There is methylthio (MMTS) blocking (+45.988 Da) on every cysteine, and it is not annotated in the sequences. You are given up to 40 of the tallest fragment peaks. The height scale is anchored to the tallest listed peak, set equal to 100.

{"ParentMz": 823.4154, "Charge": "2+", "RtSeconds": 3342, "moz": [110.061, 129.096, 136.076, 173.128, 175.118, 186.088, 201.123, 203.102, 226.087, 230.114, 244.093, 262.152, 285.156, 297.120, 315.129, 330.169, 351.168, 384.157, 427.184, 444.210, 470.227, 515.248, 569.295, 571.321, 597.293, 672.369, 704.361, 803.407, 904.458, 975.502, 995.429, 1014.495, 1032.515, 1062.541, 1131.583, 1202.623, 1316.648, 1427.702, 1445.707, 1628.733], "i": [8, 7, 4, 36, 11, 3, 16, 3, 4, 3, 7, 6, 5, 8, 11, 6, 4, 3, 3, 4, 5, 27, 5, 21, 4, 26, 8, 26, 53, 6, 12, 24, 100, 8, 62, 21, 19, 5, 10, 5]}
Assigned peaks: 175.118 is y(1)+ +R | 571.321 is y(5)+ | 672.369 is y(6)+ +T | 803.407 is y(7)+ +M | 904.458 is y(8)+ +T | 1032.515 is y(9)+ +Q | 1131.583 is y(10)+ +V | 1202.623 is y(11)+ +A | 1445.707 is y(13)+ +EN | 201.123 is b(2)+ +SI | 330.169 is b(3)+ +E | 444.210 is b(4)+ +N | 515.248 is b(5)+ +A | 1427.702 is y(13)-H2O+ | 427.184 is b(4)-NH3+ | 597.293 is b(6)-NH3+ | 173.128 is a(2)+ | 186.088 is internal NA | 230.114 is internal QT | 244.093 is internal EN | 285.156 is internal NAV | 297.120 is internal ENA-H2O | 315.129 is internal ENA
Peptide matches:
1. SIENAVQTMTGPLER, probability 99%
Modified residues: none | Elemental formula: C68H116N20O25S | Matched intensity: 78% | Cleavages seen: 10 of 14 | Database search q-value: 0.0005 | Observed mass: 1644.816 Da

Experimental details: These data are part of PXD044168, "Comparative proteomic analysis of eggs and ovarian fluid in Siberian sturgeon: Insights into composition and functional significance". Sample species: Acipenser baerii. The digest was prepared with trypsin. Spectra from Orbitrap Exploris 480.